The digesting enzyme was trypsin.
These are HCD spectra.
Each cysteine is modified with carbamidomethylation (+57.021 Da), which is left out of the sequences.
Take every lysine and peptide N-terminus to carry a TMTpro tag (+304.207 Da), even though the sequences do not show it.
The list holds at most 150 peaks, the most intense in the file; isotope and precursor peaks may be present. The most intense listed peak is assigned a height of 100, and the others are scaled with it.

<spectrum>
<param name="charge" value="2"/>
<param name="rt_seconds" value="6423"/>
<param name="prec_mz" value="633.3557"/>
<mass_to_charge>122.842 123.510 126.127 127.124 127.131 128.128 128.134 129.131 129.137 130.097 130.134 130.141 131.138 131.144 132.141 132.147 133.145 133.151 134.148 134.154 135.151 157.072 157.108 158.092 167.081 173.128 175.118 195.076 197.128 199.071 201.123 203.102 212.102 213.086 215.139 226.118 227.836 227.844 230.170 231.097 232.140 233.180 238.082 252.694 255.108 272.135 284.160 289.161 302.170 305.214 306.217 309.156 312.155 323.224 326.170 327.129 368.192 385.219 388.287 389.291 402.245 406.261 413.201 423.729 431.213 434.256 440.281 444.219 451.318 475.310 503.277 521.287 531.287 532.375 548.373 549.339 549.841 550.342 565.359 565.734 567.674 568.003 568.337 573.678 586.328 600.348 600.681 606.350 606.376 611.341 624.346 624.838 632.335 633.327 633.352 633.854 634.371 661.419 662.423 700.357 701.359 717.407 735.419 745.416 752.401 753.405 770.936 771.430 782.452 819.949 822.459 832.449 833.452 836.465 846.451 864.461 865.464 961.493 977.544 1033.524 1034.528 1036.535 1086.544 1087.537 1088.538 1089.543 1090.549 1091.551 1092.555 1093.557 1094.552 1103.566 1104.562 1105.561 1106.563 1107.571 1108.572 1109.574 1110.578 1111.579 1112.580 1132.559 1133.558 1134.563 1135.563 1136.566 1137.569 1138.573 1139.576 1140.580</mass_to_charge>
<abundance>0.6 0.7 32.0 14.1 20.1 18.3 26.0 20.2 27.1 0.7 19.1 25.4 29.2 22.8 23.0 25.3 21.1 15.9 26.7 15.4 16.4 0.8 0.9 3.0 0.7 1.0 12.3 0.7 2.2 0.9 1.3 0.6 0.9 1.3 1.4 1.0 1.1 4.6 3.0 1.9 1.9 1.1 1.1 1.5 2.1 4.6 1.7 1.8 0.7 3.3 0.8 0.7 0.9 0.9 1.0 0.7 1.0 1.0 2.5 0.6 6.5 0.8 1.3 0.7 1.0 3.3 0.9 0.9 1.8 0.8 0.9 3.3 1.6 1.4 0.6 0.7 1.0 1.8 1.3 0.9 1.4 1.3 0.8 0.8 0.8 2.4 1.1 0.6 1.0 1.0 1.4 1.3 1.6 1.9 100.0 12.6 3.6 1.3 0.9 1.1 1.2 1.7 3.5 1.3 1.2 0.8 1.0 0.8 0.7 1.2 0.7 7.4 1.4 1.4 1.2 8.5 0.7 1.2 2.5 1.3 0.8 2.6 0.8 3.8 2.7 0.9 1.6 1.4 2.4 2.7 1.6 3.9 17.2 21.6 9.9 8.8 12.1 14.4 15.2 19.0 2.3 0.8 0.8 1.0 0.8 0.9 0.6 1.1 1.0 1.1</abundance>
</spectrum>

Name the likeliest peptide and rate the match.
  ESLTEINR (99%)

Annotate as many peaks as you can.
175.12 y1, 289.16 y2, 402.25 y3, 531.29 y4, 745.42 y6, 832.45 y7, 434.26 b1, 521.29 b2, 735.42 b4, 864.46 b5, 977.54 b6, 157.11 y1-H2O, 158.09 y1-NH3, 272.14 y2-NH3, 385.22 y3-NH3, 503.28 b2-H2O, 717.41 b4-H2O, 846.45 b5-H2O, 406.26 a1, 606.38 a3, 836.47 a5, 624.35 parent-H2O²⁺, 624.84 parent-NH3²⁺, 633.35 parent²⁺, 284.16 internal SLT-H2O, 302.17 internal SLT, 431.21 internal SLTE, 305.21 cleaved tag, 126.13 reporter, 127.12 reporter, 127.13 reporter, 128.13 reporter, 128.13 reporter, 129.13 reporter, 129.14 reporter, 130.13 reporter, 130.14 reporter, 131.14 reporter, 131.14 reporter, 132.14 reporter, 132.15 reporter, 133.15 reporter, 133.15 reporter, 134.15 reporter, 134.15 reporter, 135.15 reporter, 306.22 cleaved tag+i, 633.85 parent²⁺+i, 833.45 y7+i, 865.46 b5+i

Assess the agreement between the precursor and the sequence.
The theoretical m/z is 633.3547, which gives an error of +1.6 ppm.

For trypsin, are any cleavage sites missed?
No, none.

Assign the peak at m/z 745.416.
Ion: y6. m/z: 745.416. Corresponds to the last 6 residues (LTEINR), charge 1+.